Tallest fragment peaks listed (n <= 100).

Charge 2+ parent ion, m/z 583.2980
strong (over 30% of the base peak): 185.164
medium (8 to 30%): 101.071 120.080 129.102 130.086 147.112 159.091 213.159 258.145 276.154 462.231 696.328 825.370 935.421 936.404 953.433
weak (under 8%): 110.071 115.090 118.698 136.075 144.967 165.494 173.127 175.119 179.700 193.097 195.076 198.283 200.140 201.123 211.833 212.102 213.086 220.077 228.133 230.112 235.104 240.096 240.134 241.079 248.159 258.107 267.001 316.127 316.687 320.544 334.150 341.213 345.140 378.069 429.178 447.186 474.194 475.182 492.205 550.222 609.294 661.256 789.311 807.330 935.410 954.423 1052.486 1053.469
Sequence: IVQESFWEK
Conf.: 99%
Backbone bonds with an ion: 8 of 8
From protein: phosphoglucomutase (alpha-D-glucose-1,6-bisphosphate-dependent) (DASC09_050740, A0AAV5QSN5)
Position in protein: 418-426
Fragment ions: imm. Q 101.071 | imm. F 120.080 | y1-18 129.102 | y1-17 130.086 | y1 147.112 | imm. W 159.091 | a2 185.164 | internal VQ-28 200.140 | b2 213.159 | internal VQ 228.133 | internal QE-28 230.112 | internal SF 235.104 | internal QE-18 240.096 | internal QE 258.107 | y2-18 258.145 | y2 276.154 | internal WE 316.127 | internal FW 334.150 | b3 341.213 | internal QES 345.140 | y3 462.231 | internal QESF 492.205 | internal ESFW 550.222 | y4 609.294 | y5 696.328 | y6 825.370 | y7-18 935.421 | y7-17 936.404 | y7 953.433 | y8 1052.486

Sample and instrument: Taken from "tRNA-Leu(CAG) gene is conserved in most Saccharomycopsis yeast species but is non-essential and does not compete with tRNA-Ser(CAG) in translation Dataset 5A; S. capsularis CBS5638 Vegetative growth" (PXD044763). organism=Saccharomycopsis capsularis. Conditions of this sample: strain: CBS5638; material: cells; time: 3 days (vegetative growth); medium: YPD agar. Proteins were subjected to digestion with trypsin. Instrument for these spectra: Q Exactive. These are deconvoluted peaks, so an ion of higher charge, the precursor included, can appear at its 1+ m/z.